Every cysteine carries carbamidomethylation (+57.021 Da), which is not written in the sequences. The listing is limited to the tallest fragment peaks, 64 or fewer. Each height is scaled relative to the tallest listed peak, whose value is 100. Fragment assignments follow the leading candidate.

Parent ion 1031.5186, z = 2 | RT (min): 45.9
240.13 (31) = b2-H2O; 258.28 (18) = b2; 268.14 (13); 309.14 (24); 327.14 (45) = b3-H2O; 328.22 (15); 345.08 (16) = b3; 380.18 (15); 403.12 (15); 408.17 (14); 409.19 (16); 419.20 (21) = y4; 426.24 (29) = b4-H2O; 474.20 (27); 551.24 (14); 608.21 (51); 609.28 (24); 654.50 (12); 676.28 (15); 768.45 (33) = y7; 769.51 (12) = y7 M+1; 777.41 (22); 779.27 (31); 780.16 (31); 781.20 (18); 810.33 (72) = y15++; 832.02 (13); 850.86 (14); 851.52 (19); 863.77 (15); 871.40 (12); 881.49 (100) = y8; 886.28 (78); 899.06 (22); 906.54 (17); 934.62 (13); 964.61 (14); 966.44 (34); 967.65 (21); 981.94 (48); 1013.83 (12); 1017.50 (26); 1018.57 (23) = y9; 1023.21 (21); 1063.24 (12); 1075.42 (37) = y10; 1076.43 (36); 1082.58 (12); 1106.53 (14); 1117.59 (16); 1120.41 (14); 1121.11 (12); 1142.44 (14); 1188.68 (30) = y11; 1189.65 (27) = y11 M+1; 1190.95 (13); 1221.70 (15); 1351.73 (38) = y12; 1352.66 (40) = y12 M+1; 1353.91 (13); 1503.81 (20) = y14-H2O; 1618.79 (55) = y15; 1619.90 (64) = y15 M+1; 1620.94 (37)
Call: EQSVPAVYLGHIDSFQGSK
Confidence: near certain, 98%
Other candidates: none
Modifications: none; Theoretical neutral mass: 2061.0167 Da; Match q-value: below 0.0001; Measured neutral mass: 2061.023 Da; Residues whose order the peaks leave open: E1-Q2, P5-V7, D13-F15, Q16-K19

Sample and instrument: The sample was prepared from Arabidopsis thaliana. Sample conditions: treatment: CLE45 peptide; material: roots; dose: 20 nM; time: 3 h treatment; extract: anti-GFP immunoprecipitate, gel lane 15-250 kDa. Proteolysis was carried out with trypsin. These spectra were measured on Orbitrap Fusion. MS2 resolution: low (0.5 m/z tolerance).